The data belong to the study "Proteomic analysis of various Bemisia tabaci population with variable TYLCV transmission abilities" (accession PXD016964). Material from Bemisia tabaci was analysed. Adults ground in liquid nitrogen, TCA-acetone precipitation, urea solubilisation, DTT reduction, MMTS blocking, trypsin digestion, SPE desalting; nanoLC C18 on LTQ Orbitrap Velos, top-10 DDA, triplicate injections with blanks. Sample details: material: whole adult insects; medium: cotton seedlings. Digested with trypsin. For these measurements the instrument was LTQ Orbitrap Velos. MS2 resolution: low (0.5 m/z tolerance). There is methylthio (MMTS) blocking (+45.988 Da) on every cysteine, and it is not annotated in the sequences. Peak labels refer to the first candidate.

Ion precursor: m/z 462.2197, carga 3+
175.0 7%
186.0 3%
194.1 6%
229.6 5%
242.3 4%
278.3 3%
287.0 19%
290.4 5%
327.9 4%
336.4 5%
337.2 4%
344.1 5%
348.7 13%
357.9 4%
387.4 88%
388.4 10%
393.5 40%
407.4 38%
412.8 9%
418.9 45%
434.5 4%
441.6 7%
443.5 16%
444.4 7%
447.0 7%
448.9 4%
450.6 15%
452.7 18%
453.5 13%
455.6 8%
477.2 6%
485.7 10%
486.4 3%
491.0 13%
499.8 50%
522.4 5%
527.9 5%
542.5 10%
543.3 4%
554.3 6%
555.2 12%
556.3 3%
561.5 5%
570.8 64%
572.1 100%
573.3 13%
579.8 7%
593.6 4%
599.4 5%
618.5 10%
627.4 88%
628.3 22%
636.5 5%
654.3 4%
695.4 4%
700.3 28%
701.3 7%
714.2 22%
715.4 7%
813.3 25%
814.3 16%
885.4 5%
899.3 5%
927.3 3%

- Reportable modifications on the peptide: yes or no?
  None.

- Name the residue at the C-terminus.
  Arginine, i.e. R.

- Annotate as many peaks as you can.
  y1+ +R (175.0); y3+ +PD (387.4); y5+ +NA (572.1); y5++ (287.0); y6++ +V (336.4); y12++ (636.5); b7+ (714.2); b8+ +V (813.3); b8++ (407.4); b9+ +N (927.3); b10++ +A (499.8); y5-NH3+ (555.2); y12-H2O++ (627.4); b7-H2O++ (348.7); y3+ iso1 (388.4); y5+ iso1 (573.3); b7+ iso1 (715.4); b8+ iso1 (814.3)

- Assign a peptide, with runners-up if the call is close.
  IGVHCSAVNAPDR
Estimated probability: 99%
Alternative assignments: none found

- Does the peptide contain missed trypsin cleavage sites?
  No missed cleavages.